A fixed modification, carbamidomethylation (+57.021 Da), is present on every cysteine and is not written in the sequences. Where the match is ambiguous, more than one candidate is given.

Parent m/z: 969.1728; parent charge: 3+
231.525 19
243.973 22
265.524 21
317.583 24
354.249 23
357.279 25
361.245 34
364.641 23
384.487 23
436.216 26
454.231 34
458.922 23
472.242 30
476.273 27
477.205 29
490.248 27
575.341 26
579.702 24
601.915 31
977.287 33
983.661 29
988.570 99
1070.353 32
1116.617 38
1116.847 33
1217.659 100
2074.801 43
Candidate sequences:
1. TTTSVIDTTNDAQNLLTQAQTIVN(+0.98)TLK: 0.90
Chemical formula: C122H209N33O48
Calculated monoisotopic mass: 2904.4928 Da
Precursor mass error: +1.3 ppm
Explained intensity: 42%
Measured neutral mass: 2904.497 Da
Peak identities: y3 at 361.245; b5-H2O at 472.242; y4 at 476.273; b5 at 490.248; y5 at 575.341; y9 at 988.570; y10 at 1116.617; y11 at 1217.659

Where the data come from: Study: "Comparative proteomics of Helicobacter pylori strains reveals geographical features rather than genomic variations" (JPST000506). The protease used was trypsin.